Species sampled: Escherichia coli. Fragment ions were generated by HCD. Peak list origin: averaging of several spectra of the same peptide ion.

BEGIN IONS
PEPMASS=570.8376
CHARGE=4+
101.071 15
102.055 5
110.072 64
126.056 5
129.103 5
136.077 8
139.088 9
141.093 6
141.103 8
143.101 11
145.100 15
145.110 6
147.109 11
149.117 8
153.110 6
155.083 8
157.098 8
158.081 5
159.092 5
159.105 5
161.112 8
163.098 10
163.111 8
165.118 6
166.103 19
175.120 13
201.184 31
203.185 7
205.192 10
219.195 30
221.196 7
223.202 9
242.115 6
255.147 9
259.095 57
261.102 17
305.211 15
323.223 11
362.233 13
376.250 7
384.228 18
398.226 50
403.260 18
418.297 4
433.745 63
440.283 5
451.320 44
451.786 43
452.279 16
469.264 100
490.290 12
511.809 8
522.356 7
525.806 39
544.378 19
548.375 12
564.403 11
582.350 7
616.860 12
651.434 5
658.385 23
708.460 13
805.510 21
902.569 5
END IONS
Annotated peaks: y1 at 451.320; y2 at 564.403; y3 at 651.434; y4 at 708.460; y5 at 805.510; y5^2 at 403.260; y6 at 902.569; y6^2 at 451.786; b1 at 362.233; b3 at 490.290; b5 at 658.385; b6^2 at 398.226; b7^2 at 433.745; b8^2 at 469.264; b9^2 at 525.806; b10^2 at 582.350; b11-18^2 at 616.860; int PG at 155.083; int PGS at 242.115; immonium Q at 101.071; immonium H at 110.072; intact tag at 305.211
Call: (+304.21)-GGAPAHAALLSQPPGSLK(+304.21) (firm, 99%)
Chemical formula: C88[13C]14H170N28[15N]2O28
Intensity explained: 55%
Protein match: Phosphoenolpyruvate carboxylase (ppc, P00864)
Position in protein: 588-605
Taxon: Escherichia coli